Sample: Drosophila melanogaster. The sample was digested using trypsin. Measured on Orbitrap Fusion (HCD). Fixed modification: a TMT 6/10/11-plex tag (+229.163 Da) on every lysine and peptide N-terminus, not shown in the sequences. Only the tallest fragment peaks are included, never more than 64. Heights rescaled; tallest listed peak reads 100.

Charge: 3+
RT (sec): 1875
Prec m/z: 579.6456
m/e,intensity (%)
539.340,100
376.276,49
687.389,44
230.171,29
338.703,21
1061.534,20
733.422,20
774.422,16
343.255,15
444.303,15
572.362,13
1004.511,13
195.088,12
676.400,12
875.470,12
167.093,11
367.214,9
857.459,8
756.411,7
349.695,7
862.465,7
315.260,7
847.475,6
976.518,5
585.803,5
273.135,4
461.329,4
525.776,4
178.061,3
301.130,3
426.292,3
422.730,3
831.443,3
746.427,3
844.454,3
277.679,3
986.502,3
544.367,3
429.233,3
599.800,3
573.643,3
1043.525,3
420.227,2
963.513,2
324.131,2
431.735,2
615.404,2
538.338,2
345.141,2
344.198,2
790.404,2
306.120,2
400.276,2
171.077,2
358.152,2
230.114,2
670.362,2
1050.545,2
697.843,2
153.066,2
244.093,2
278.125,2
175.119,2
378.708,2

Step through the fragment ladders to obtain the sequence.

Precursor m/z = 579.6456, charge = 3+, neutral mass = 1735.915 Da.

y series from the C-terminal end, starting value H2O + H+ (19.018):
y1 376.276: +357.258 = K(+229.16)
y2 539.340: +163.064 = Y
y3 676.400: +137.060 = H
y4 733.422: +57.022 = G
y5 862.465: +129.043 = E
y6 963.513: +101.048 = T
y7 1050.545: +87.032 = S
Between the last y ion and the whole peptide (MH+): 686.38 = an open gap

b series, reading in from the N-terminus, initial value a proton (1.007):
b1 343.255: +342.248 = L/I with the terminal +229.16
b2 444.303: +101.048 = T
b3 572.362: +128.059 = Q
b4 687.389: +115.027 = D
b5 774.422: +87.033 = S
b6 875.470: +101.048 = T
b7 1004.511: +129.041 = E
b8 1061.534: +57.023 = G
Last b -> MH+ - H2O (whole peptide): 657.38 = an open gap

Record: peptide LTQDSTEGHYK, matched; mass 1735.915 Da, calculated. The steps do not tell L from I, so the letters chosen there are not shown by the ladders.

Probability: 0.99
Fragment annotation: {"167.093": "internal GH-CO", "195.088": "internal GH", "230.114": "internal TQ", "230.171": "tag ion", "244.093": "internal QD", "273.135": "internal HY-CO", "301.130": "internal HY", "306.120": "internal EGH-H2O", "315.260": "a1", "324.131": "internal EGH", "338.703": "y3 2+", "343.255": "b1", "345.141": "internal TQD", "358.152": "internal GHY", "367.214": "y4 2+", "376.276": "y1", "422.730": "y5-H2O 2+", "426.292": "b2-H2O", "431.735": "y5 2+", "444.303": "b2", "525.776": "y7 2+", "539.340": "y2", "544.367": "a3", "572.362": "b3", "573.643": "parent-H2O 3+", "599.800": "b9 2+", "670.362": "b4-NH3", "676.400": "y3", "687.389": "b4", "697.843": "y10 2+", "733.422": "y4", "746.427": "a5", "756.411": "b5-H2O", "774.422": "b5", "844.454": "y5-H2O", "847.475": "a6", "857.459": "b6-H2O", "862.465": "y5", "875.470": "b6", "963.513": "y6", "976.518": "a7", "986.502": "b7-H2O", "1004.511": "b7", "1043.525": "b8-H2O", "1050.545": "y7", "1061.534": "b8"}